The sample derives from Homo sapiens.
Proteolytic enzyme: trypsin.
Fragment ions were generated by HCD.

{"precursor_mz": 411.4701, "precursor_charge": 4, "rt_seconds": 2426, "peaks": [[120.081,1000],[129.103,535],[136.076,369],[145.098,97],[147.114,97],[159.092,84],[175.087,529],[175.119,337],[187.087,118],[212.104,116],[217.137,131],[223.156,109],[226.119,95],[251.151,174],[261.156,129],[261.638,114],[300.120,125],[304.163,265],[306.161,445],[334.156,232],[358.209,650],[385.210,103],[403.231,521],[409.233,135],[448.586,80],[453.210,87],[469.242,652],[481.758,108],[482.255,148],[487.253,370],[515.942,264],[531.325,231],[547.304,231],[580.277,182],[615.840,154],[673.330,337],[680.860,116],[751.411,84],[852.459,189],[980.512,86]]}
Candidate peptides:
1. PSDLHLQTGYKVER: very strong, 99%
PTMs: none
Monoisotopic mass: 1641.8475 Da
Mass error: +2.3 ppm
Protein: DNA-directed RNA polymerase II subunit RPB1 (POLR2A, P24928)
Species: Homo sapiens
Measured neutral mass: 1641.851 Da
Annotated peaks:
175.12 → y1
304.16 → y2
403.23 → y3
531.33 → y4
751.41 → y6
852.46 → y7
980.51 → y8
547.30 → y9^2
615.84 → y10^2
448.59 → y11^3
515.94 → y13^3
300.12 → b3
481.76 → y8-H2O^2
482.26 → y8-NH3^2
453.21 → internal SDLH
136.08 → immonium Y